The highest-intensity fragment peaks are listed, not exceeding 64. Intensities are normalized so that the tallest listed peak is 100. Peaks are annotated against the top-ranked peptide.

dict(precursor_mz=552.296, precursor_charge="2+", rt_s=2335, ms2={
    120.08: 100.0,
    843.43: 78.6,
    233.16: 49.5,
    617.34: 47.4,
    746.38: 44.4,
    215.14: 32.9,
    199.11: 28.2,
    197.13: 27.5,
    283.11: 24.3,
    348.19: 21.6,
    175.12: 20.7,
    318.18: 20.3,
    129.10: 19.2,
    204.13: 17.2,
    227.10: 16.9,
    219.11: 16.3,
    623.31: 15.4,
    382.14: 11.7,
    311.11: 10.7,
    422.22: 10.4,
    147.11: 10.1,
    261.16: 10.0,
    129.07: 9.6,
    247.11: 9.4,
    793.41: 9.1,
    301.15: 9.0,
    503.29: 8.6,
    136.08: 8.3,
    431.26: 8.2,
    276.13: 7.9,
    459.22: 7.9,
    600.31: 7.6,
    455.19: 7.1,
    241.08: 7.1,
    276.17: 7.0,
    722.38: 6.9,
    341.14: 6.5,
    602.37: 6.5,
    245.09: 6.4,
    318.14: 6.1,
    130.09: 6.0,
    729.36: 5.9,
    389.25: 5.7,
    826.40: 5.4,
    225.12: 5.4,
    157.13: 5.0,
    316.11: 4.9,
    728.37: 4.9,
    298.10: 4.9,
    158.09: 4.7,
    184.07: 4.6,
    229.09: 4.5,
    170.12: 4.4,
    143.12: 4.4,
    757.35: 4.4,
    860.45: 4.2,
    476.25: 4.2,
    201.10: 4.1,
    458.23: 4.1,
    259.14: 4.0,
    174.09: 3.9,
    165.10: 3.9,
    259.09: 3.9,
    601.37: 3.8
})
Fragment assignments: y1 = 175.12, y2 = 276.17, y3 = 389.25, y4 = 503.29, y5 = 617.34, y6 = 746.38, y7 = 843.43, y7++ = 422.22, b2 = 261.16, y1-NH3 = 158.09, y2-NH3 = 259.14, y5-NH3 = 600.31, y6-H2O = 728.37, y6-NH3 = 729.36, y7-NH3 = 826.40, a2 = 233.16, LT-H2O internal = 197.13, PE-CO internal = 199.11, NN-CO internal = 201.10, LT internal = 215.14, PE internal = 227.10, NN internal = 229.09, PEN internal = 341.14, PENN internal = 455.19, imm. F = 120.08
Candidates, best first: {"FIPENNLTR": 0.99}
Molecular formula: C49H78N14O15
Theoretical neutral mass: 1102.5771 Da
Explained intensity: 61%
Cleavages seen: 7 of 8
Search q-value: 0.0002
Source protein: Conjugal transfer protein (pilX8, B1VJ53)
Order not shown by the fragments: F1-I2
Probably mixed in: M(ox)YAVFQSGGK (2+), giving y1 = 147.11, y2 = 204.13, b2 = 311.11, y4 = 348.19, b3 = 382.14, y5 = 476.25, y6 = 623.31, y7 = 722.38

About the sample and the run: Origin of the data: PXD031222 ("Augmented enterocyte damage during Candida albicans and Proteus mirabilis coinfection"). The study covers Candida albicans and Proteus mirabilis HI4320. Sample details: strain: HI4320; medium: KBM cell culture medium; treatment: none (unconditioned medium); time: 5 h. Enzymatic digestion was performed using trypsin. The instrument in this experiment was Q Exactive HF.